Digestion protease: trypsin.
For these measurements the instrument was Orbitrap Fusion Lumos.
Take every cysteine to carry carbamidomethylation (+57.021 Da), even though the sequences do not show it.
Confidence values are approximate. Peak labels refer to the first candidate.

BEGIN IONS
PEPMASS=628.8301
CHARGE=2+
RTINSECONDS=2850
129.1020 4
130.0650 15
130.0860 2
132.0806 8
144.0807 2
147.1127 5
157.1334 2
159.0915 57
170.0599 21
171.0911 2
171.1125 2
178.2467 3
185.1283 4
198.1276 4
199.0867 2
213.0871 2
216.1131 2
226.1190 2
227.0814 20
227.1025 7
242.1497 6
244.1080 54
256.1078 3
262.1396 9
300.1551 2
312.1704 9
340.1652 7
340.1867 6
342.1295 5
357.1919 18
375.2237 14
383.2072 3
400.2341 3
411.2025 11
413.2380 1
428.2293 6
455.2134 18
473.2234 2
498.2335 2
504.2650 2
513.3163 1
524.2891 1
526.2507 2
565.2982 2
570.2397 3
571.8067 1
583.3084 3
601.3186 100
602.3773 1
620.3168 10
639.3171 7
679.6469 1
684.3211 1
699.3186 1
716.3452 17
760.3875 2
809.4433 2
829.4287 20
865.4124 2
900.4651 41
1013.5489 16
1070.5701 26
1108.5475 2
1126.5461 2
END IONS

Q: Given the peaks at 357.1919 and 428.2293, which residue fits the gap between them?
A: The match is alanine (A): gap 71.0374, residue mass 71.0371.

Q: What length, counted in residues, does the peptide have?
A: Residue count: 11.

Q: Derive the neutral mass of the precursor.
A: Computed: 1255.646 Da. Method: (m/z − 1.00728) × 2.

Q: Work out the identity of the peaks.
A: y(1) 147.1127 | y(2) 262.1396 | y(3) 375.2237 | y(4) 504.2650 | y(5) 601.3186 | y(6) 716.3452 | y(7) 829.4287 | y(8) 900.4651 | y(9) 1013.5489 | y(10) 1070.5701 | b(2) 244.1080 | b(3) 357.1919 | b(4) 428.2293 | y(1)-H2O 129.1020 | y(1)-NH3 130.0860 | y(5)-H2O 583.3084 | y(6)-NH3 699.3186 | a(2) 216.1131 | a(4) 400.2341 | precursor-NH3(2+) 620.3168 | int(LA-CO) 157.1334 | int(GL) 171.1125 | int(LA) 185.1283 | int(DP) 213.0871 | int(PE) 227.1025 | int(GLA) 242.1497 | int(ALD) 300.1551 | int(PEL) 340.1867 | int(DPE) 342.1295 | int(LALD) 413.2380 | int(LDPE) 455.2134 | immonium W 159.0915

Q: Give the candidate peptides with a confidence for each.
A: WGLALDPELDK
Match probability: 0.99

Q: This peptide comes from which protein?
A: Cell division protein FtsZ (ftsZ, A0A1P8JI24), residues 305 to 315.

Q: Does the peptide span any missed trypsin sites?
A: None were missed.

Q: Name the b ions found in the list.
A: b2, b3 and b4.

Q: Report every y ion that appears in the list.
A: y1, y2, y3, y4, y5, y6, y7, y8, y9 and y10.